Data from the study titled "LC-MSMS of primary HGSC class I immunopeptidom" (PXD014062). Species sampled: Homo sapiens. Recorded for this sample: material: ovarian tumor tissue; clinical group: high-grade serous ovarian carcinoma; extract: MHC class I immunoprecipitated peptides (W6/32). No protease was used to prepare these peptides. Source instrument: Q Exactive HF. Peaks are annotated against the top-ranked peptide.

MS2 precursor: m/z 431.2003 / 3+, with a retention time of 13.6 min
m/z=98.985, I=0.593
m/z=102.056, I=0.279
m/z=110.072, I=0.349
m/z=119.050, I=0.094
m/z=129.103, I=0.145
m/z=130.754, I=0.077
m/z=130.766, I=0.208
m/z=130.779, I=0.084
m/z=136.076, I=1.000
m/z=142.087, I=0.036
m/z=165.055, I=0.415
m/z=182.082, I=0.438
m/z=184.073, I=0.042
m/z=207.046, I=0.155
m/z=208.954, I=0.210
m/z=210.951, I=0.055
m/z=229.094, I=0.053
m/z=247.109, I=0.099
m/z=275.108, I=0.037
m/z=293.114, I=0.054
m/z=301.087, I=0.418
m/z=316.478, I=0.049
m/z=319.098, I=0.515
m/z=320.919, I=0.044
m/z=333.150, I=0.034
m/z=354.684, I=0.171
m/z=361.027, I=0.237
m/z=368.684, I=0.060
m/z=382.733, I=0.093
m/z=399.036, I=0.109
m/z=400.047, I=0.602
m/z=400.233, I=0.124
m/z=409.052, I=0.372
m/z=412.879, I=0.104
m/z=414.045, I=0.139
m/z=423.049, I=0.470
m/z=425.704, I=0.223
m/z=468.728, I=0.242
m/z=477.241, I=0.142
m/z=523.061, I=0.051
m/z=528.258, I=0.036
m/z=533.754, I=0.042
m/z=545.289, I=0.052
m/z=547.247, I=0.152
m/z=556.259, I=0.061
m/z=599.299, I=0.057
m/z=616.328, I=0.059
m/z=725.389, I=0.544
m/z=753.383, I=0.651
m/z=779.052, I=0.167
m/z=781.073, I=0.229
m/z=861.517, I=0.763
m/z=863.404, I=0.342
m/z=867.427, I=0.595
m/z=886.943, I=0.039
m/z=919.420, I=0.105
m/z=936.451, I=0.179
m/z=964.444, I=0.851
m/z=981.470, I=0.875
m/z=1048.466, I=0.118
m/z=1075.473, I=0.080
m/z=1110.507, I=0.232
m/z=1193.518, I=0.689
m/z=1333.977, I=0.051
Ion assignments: 182.082 -> y1 +Y, 545.289 -> b4, 616.328 -> b5 +A, 753.383 -> b6 +H, 867.427 -> b7 +N, 981.470 -> b8 +N, 1110.507 -> b9 +E, 293.114 -> y2-H2O, 528.258 -> b4-NH3, 599.299 -> b5-NH3, 368.684 -> b6-NH3^2+, 425.704 -> b7-NH3^2+, 964.444 -> b8-NH3, 547.247 -> b9-NH3^2+, 725.389 -> a6, 102.056 -> immonium E, 110.072 -> immonium H, 136.076 -> immonium Y
Plausible peptides:
1. KRMEAHNNEY (prob. 99%)
Mods: none; Mass error: +1.2 ppm; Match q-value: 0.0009; Protein: Centrosomal protein of 63 kDa (CEP63, Q96MT8); Taxon: Homo sapiens